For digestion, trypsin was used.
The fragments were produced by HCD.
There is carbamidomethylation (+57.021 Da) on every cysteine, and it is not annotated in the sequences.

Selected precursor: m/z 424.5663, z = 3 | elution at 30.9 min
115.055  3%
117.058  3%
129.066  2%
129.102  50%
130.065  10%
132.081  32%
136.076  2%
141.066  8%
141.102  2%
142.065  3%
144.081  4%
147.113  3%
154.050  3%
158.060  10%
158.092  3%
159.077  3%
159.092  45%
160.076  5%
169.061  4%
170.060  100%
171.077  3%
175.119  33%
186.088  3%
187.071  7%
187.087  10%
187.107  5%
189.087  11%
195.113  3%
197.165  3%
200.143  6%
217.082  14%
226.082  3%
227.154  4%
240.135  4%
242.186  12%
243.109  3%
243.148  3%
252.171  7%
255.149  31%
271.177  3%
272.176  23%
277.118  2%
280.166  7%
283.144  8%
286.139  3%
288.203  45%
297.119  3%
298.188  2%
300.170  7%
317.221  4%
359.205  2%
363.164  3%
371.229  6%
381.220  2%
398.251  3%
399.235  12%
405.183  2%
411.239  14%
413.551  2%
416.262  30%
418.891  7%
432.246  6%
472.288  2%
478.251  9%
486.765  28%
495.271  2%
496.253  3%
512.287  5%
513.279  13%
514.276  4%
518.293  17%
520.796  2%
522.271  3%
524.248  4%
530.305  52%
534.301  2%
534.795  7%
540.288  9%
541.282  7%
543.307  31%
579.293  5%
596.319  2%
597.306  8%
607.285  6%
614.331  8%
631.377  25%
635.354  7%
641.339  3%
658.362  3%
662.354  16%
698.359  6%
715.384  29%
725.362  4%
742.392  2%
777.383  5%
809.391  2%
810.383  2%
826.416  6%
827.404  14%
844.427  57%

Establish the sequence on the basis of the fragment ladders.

Precursor m/z 424.5663 at 3+ works out to 1270.677 Da neutral mass.

In the y series, reading runs from the C-terminus and begins at water plus a proton (19.018):
y1 175.119: +156.101 = R
y2 288.203: +113.084 = L/I
y3 416.262: +128.059 = Q
y4 530.305: +114.043 = N
y5 658.362: +128.057 = Q
y6 715.384: +57.022 = G
y7 844.427: +129.043 = E
Gap from the last y ion to MH+: 427.26 = a gap of unknown composition

From a start of one proton (1.007), the b ions read from the N-terminal end:
b2 300.170: +299.163 = a gap that fits L/I + W (order open)
b ion 614.331: +314.161 = a gap that fits K + W (order open)
b ion 742.392: +128.061 = Q

Joining the ladders at b 300.170 and y 844.427: 128.09 = K

Partial sequence: <gap 299.163>KEGQNQLR. L stands for leucine or isoleucine, which have the same mass.

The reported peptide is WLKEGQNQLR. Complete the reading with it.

WL weighs 299.163, for the gap of 299.163.
Calculated mass 1270.678 Da; observed 1270.677 Da.

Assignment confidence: very strong
Peak identities: {"y1 +R": 175.119, "y2 +L": 288.203, "y3 +Q": 416.262, "y4 +N": 530.305, "y5 +Q": 658.362, "y6 +G": 715.384, "y7 +E": 844.427, "y8^2 +K": 486.765, "y9^2 +L": 543.307, "b2 +WL": 300.170, "b5 +KEG": 614.331, "b6 +Q": 742.392, "y1-17": 158.092, "y2-17": 271.177, "y3-18": 398.251, "y3-17": 399.235, "y4-17": 513.279, "y5-17": 641.339, "y6-17": 698.359, "y7-18": 826.416, "y7-17": 827.404, "y8-17^2": 478.251, "y9-18^2": 534.301, "y9-17^2": 534.795, "b3-17": 411.239, "b5-18": 596.319, "b5-17": 597.306, "b6-17": 725.362, "a2": 272.176, "parent-17^3": 418.891, "internal EG-28": 159.077, "internal EG-18": 169.061, "internal GQ": 186.088, "internal EG": 187.071, "internal LK": 242.186, "internal QN": 243.109, "internal LKE": 371.229, "immonium W": 159.092}